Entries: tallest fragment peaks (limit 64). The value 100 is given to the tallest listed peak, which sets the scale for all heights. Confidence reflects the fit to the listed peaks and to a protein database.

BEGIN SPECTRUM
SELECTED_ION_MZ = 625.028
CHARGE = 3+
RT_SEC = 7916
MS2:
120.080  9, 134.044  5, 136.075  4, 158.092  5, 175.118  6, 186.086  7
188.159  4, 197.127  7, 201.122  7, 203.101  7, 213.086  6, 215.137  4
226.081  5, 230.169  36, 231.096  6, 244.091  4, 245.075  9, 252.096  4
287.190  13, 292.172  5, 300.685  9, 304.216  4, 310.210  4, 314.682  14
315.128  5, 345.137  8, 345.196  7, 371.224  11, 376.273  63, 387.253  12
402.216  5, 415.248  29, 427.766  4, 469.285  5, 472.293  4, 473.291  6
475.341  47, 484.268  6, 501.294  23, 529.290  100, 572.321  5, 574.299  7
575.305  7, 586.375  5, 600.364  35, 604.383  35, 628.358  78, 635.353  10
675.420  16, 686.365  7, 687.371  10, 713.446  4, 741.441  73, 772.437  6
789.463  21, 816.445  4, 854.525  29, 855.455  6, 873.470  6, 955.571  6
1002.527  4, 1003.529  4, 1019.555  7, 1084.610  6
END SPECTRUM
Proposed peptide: [TMT6plex]-GQNVLLTENAEVK[TMT6plex] (0.99)
Modifications: a TMT 6/10/11-plex tag on the N-terminus and a TMT 6/10/11-plex tag on K13
Elemental formula: C76[13C]8H143N19[15N]2O26
Intensity explained: 79%
Bonds covered: 12 of 12
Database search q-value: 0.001
Fragment ions: 158.092 internal NA-CO, 186.086 internal NA, 197.127 internal LT-H2O, 203.101 internal TE-CO, 213.086 internal TE-H2O, 215.137 internal LT, 226.081 internal EN-H2O, 230.169 tag ion, 231.096 internal TE, 244.091 internal EN, 287.190 b_1+, 315.128 internal ENA, 345.137 internal TEN, 376.273 y_1+, 387.253 a_2+, 415.248 b_2+, 475.341 y_2+, 501.294 a_3+, 529.290 b_3+, 586.375 y_3-H2O+, 600.364 a_4+, 604.383 y_3+, 628.358 b_4+, 675.420 y_4+, 713.446 a_5+, 741.441 b_5+, 772.437 y_5-NH3+, 789.463 y_5+, 854.525 b_6+, 955.571 b_7+, 1002.527 y_7-NH3+, 1003.529 y_7-NH3+ isotope, 1019.555 y_7+, 1084.610 b_8+

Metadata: Species listed for the study: Mus musculus and Rattus norvegicus. Protein digestion was performed with trypsin. Data were collected on Q Exactive HF.